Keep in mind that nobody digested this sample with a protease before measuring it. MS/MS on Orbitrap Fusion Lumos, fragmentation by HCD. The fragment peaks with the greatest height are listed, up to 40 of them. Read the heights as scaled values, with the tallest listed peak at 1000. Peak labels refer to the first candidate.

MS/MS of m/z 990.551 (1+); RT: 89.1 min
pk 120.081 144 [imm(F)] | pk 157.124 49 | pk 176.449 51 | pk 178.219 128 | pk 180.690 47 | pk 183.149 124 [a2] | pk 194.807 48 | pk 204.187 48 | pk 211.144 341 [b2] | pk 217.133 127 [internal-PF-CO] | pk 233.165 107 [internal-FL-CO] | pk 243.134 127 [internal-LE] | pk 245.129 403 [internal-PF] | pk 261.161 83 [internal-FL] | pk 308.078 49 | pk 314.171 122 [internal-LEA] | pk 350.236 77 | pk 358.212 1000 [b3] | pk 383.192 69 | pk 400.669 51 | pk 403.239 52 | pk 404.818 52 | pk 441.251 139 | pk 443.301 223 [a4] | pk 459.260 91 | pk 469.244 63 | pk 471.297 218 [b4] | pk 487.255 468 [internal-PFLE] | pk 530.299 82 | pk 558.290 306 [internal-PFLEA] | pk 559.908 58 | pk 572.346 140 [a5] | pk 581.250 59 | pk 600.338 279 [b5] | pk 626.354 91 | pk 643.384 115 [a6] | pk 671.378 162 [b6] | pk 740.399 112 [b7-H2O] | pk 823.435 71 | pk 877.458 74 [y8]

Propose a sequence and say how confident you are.
LPFLEASTL
How sure: near certain, 99%

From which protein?
1-phosphatidylinositol 4,5-bisphosphate phosphodiesterase gamma-1 (PLCG1, P19174), residues 230 to 238.

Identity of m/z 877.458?
For m/z 877.458, the assignment is y8: the last 8 residues (PFLEASTL), charge 1+.

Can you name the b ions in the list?
b2, b3, b4, b5 and b6.

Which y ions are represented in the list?
y8.